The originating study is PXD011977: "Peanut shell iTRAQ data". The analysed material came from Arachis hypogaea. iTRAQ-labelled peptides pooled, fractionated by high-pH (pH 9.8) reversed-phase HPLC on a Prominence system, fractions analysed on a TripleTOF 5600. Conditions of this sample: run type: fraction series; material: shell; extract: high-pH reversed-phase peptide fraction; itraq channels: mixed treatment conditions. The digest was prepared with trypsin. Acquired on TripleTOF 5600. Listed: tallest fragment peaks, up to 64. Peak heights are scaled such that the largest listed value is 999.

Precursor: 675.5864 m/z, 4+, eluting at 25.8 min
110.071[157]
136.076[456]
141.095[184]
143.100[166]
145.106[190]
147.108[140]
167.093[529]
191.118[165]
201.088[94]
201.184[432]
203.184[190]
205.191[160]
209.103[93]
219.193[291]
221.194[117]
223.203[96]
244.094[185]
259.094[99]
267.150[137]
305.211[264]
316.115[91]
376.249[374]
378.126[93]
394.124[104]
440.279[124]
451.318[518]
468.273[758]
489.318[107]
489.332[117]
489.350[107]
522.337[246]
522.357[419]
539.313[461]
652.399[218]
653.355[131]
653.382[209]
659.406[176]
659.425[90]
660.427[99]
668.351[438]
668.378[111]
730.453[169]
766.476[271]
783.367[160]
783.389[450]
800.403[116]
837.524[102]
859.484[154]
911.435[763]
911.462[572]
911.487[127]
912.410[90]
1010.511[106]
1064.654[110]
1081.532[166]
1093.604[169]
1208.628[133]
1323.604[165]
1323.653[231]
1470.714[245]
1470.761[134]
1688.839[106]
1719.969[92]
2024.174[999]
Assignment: (itraq8)-YAEDQVAFFN(deam)DYAEAHAK(itraq8) isolated at M+1 [good]
PTMs: an iTRAQ 8-plex tag on the N-terminus, deamidation on N10 and an iTRAQ 8-plex tag on K18
Molecular formula: C109[13C]14H176N28[15N]2O38
Theoretical neutral mass: 2697.3172 Da
Explained intensity: 48%
Neutral mass: 2698.316 Da (M+1 peak)
Order not fixed by the main ion series: Y12-A13
Assigned peaks:
immonium H 110.071
immonium Y 136.076
int. AE 201.088
int. AH 209.103
int. DQ 244.094
intact tag 305.211
int. AED 316.115
int. N(deam)DY 394.124
a1 440.279
y1 451.318
b1 468.273
y2 522.357
b2 539.313
y3 659.406
b3 668.351
y4 730.453
b4 783.389
y11-H2O^2+ 800.403
y5 859.484
b5 911.435
b6 1010.511
b7 1081.532
y7 1093.604
y8 1208.628
y9 1323.653
y10 1470.714
y12 1688.839